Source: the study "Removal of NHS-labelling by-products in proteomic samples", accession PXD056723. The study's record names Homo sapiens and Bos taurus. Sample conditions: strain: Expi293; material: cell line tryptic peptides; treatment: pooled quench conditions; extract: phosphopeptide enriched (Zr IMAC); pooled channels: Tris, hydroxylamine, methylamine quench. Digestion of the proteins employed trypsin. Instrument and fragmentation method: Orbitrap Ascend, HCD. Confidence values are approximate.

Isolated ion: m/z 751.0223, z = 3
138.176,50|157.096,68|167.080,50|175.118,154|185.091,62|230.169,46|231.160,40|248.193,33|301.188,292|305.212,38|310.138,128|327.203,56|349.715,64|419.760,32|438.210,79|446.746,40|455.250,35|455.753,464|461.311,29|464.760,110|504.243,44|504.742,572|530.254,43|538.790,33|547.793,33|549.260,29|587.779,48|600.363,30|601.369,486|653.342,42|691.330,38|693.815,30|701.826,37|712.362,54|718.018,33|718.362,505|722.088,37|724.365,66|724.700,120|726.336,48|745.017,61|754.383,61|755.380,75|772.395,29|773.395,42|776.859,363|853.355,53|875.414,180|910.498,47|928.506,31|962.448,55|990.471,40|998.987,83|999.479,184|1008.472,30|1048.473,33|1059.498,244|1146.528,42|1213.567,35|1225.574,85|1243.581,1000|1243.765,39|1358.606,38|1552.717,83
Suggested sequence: [TMTpro]-RAS[Phospho]PPDPSPSPSAASASER
Estimated probability: 0.99
Modifications: a TMTpro tag on the N-terminus and phosphorylation on S3; Elemental formula: C84[13C]7H149N26[15N]2O36P; Monoisotopic mass: 2250.0602 Da; Mass error: -6.7 ppm; Cleavages seen: 11 of 18; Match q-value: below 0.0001; Protein: Little elongation complex subunit 1 (ICE1, Q9Y2F5); Location: 1690-1708
Fragment matches:
ion	m/z
PS-CO internal	157.096
PS-H2O internal	167.080
y1	175.118
PS internal	185.091
b1++	231.160
b3-H3PO4++	301.188
tag ion	305.212
PPD internal	310.138
b4-H3PO4++	349.715
y9++	438.210
b6-H3PO4++	455.753
b1	461.311
b6++	504.742
y11++	530.254
b8-H3PO4++	547.793
y5	549.260
b8-H2O++	587.779
b3-H3PO4	601.369
y7	691.330
precursor-H3PO4+++	718.362
precursor-H2O+++	745.017
y16++	776.859
y9	875.414
b6-H3PO4	910.498
y10	962.448
b6-H2O	990.471
b6	1008.472
y11	1059.498
y12	1146.528
y13-H2O	1225.574
y13	1243.581
y14	1358.606
y16	1552.717